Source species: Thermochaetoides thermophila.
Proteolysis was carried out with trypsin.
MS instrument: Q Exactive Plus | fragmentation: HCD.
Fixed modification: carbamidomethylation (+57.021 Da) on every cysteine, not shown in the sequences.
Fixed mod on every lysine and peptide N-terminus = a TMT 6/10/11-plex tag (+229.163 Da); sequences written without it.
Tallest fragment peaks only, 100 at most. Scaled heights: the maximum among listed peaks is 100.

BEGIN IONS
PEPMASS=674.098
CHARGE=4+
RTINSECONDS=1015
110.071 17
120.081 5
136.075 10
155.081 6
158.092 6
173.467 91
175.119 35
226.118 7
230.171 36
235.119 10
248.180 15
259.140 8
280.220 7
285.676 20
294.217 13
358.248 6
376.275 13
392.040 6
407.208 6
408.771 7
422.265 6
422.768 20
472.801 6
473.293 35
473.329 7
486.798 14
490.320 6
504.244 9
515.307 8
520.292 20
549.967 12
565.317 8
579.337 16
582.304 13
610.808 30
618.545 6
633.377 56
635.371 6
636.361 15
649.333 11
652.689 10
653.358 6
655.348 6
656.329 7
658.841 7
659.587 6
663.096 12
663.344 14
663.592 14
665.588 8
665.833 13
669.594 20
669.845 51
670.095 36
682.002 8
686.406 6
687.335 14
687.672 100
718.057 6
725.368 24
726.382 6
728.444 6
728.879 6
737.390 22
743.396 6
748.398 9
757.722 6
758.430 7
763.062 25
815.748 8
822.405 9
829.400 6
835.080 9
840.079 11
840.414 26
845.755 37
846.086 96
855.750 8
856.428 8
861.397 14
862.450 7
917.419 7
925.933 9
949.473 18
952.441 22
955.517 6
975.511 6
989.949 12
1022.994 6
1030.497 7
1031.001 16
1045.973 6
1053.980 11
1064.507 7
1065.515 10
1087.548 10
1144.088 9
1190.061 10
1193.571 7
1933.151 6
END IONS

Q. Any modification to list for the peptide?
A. None to report.

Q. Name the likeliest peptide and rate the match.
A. KQEQGQNSDRDSNDILMTR (0.99)

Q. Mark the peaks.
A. [(687.672, "b14^3"), (633.377, "y5"), (669.845, "precursor-NH3^4"), (230.171, "intact tag"), (670.095, "precursor-NH3^4 M+1"), (175.119, "y1"), (610.808, "y10^2"), (763.062, "b16^3"), (725.368, "b15^3"), (737.390, "b9^2"), (669.594, "precursor-H2O^4"), (520.292, "y4"), (422.768, "b3^2"), (949.473, "y8"), (579.337, "b6^2"), (1031.001, "b14^2"), (636.361, "b7^2"), (486.798, "b4^2"), (861.397, "y15^2"), (582.304, "b11^3"), (294.217, "b1^2"), (989.949, "y17^2"), (1053.980, "y18^2"), (649.333, "b13^3"), (1087.548, "b15^2"), (1144.088, "b16^2"), (748.398, "y6"), (259.140, "y2-NH3"), (515.307, "b5^2"), (1064.507, "y9"), (862.450, "y7"), (358.248, "b2^2"), (407.208, "y3"), (728.879, "b9-NH3^2"), (158.092, "y1-NH3")]

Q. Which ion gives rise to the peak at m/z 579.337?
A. The signal at m/z 579.337 corresponds to b6^2, namely the first 6 residues (KQEQGQ), charge 2+.

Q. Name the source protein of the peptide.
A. pyridoxal kinase (CTHT_0061020, G0SF71, Chaetomium thermophilum), residues 261 to 279.